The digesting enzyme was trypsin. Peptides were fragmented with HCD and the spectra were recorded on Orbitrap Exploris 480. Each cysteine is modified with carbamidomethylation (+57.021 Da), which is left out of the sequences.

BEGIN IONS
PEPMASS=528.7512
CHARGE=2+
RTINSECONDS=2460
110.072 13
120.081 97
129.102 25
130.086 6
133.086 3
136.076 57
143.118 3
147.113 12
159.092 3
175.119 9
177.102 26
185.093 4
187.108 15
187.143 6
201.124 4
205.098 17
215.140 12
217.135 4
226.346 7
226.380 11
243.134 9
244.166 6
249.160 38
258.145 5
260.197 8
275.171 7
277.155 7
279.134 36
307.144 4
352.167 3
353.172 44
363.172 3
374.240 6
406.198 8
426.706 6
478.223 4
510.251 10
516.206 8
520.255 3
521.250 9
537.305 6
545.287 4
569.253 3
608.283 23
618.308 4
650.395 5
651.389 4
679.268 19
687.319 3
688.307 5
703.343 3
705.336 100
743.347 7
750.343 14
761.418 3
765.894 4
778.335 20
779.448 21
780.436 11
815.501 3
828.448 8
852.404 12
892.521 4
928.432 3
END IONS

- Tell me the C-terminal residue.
  Arginine, symbol R.

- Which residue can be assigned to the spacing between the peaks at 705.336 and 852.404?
  Subtraction gives 147.068, which matches the residue mass of phenylalanine (F) (147.068).

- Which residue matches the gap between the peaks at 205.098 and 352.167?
  A residue mass of 147.068, that of phenylalanine (F), matches the observed gap of 147.069.

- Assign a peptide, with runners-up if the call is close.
  * GFFPSSCVR, 99%

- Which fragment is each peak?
  imm(F) = 120.081, y1 = 175.119, a2 = 177.102, int. PS = 185.093, b2 = 205.098, b3 = 352.167, y6²⁺ = 353.172, y7²⁺ = 426.706, y4 = 521.250, y5 = 608.283, y6-H2O = 687.319, y6-NH3 = 688.307, y6 = 705.336, y7 = 852.404
Another precursor seems to contribute: YIEIYVQK, charge 2, m/z 528.29; its peaks: y1 = 147.113, y2 = 275.171, b2 = 277.155, y3 = 374.240, b3 = 406.198, y4 = 537.305, y7 = 892.521